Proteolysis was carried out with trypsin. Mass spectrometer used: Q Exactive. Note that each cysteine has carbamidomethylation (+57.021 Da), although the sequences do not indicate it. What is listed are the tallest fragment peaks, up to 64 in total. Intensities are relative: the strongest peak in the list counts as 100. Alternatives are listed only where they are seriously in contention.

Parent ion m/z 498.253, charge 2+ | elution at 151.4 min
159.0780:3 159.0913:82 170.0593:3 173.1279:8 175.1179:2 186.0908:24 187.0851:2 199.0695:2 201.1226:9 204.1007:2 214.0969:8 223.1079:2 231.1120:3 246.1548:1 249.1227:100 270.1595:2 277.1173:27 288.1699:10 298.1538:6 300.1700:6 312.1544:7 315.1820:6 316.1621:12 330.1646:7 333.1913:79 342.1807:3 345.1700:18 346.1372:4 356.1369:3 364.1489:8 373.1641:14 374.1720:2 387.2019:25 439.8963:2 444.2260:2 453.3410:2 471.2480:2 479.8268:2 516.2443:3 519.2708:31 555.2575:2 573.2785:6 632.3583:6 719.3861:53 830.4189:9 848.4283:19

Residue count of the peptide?
Residue count: 7.

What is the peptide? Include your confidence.
FESLWWK - firm

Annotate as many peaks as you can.
imm. W 159.0913, internal-SL-CO 173.1279, internal-SL 201.1226, a(2) 249.1227, b(2) 277.1173, internal-LW 300.1700, internal-ESL-H2O 312.1544, y(2)-H2O 315.1820, y(2)-NH3 316.1621, internal-ESL 330.1646, y(2) 333.1913, internal-WW-CO 345.1700, b(3)-H2O 346.1372, b(3) 364.1489, internal-WW 373.1641, internal-SLW 387.2019, internal-ESLW 516.2443, y(3) 519.2708, internal-SLWW 573.2785, y(4) 632.3583, y(5) 719.3861, y(6)-H2O 830.4189, y(6) 848.4283

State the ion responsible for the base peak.
Ion: a(2). m/z: 249.1227. Corresponds to the first 2 residues (FE), charge 1+, minus CO.

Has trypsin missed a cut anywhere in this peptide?
No missed sites.

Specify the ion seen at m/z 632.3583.
The ion at m/z 632.3583 is y(4), corresponding to the last 4 residues (LWWK), charge 1+.

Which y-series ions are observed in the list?
y2, y3, y4, y5 and y6.